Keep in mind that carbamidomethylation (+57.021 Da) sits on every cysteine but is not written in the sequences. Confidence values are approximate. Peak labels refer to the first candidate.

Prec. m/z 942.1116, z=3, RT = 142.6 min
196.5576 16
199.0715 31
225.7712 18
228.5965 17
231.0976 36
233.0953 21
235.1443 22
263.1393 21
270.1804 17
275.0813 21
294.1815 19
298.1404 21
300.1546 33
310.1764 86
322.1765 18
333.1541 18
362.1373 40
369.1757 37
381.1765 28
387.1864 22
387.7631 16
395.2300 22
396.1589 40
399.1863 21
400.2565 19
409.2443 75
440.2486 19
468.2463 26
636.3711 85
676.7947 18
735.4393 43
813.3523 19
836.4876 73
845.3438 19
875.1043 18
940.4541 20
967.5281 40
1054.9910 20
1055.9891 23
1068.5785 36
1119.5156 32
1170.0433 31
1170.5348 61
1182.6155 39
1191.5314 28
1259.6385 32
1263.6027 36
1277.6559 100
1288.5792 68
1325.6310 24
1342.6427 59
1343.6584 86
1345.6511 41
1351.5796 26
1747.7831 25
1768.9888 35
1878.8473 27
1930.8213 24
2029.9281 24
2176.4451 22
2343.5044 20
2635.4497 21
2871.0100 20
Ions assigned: 270.1804: internal GIV, 300.1546: b3, 310.1764: y2, 362.1373: internal TEM, 369.1757: b4-H2O, 387.1864: b4, 409.2443: y3, 468.2463: b5-H2O, 636.3711: y6, 735.4393: y7, 836.4876: y8, 967.5281: y9, 1054.9910: y19^2, 1068.5785: y10, 1119.5156: y20^2, 1170.0433: y21^2, 1170.5348: y21^2+i, 1182.6155: y11, 1325.6310: y12-NH3, 1342.6427: y12, 1351.5796: b13-H2O, 1878.8473: y17
Ranked matches:
* GIESVTEMVDANTICNTMTVGGIVYK plus a sodium ion in place of a proton (+21.982 Da), site not determined (90%)
Protein match: Fatty acid-binding protein, liver (FABP1, A0A671V0C2) | Protein positions: 175-200 | Observed mass: 2823.313 Da

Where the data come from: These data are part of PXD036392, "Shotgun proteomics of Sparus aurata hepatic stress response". Source organism: Sparus aurata. Conditions of this sample: material: liver; trial: net handling; time: 45 days. Digestion protease: trypsin. Measured on Q Exactive.